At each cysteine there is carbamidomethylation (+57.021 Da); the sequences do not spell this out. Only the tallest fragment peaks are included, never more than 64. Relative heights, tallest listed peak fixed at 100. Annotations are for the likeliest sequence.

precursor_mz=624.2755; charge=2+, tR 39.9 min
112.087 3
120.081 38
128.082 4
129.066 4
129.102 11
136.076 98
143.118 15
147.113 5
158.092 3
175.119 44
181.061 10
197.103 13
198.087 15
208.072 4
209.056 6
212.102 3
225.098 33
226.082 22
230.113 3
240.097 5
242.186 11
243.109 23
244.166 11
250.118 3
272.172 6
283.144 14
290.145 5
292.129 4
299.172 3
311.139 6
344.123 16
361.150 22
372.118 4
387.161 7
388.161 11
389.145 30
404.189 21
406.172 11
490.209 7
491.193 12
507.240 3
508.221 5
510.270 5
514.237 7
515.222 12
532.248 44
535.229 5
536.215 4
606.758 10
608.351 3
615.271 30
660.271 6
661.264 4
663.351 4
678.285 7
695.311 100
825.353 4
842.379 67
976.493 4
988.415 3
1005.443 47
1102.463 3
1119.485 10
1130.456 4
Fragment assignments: imm(R-17) (112.087), imm(F) (120.081), imm(Y) (136.076), y1-17 (158.092), y1 (175.119), b2-18 (225.098), b2-17 (226.082), b2 (243.109), internal YF-28 (283.144), y2 (290.145), internal YQ (292.129), internal YF (311.139), y3-17 (387.161), b3-18 (388.161), b3-17 (389.145), y3 (404.189), b3 (406.172), y4-18 (514.237), y4-17 (515.222), y4 (532.248), b4-18 (535.229), b4-17 (536.215), prec-18(2+) (615.271), y5-17 (678.285), y5 (695.311), y6-17 (825.353), y6 (842.379), y7-17 (988.415), y7 (1005.443), y8-17 (1102.463), y8 (1119.485)
Sequences that fit:
1. QNYFYQNDR (0.99)
Modifications: none
Calculated monoisotopic mass: 1246.5367 Da
Intensity explained: 75%
Cleavages seen: 8 of 8
Stretches of unproven order: none

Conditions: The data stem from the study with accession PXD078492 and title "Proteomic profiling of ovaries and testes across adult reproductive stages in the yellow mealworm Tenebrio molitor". Sample species: Tenebrio molitor. Sample conditions: material: ovary; time: 1 days post-eclosion. The digestion used trypsin. MS/MS on Q Exactive HF, fragmentation by HCD.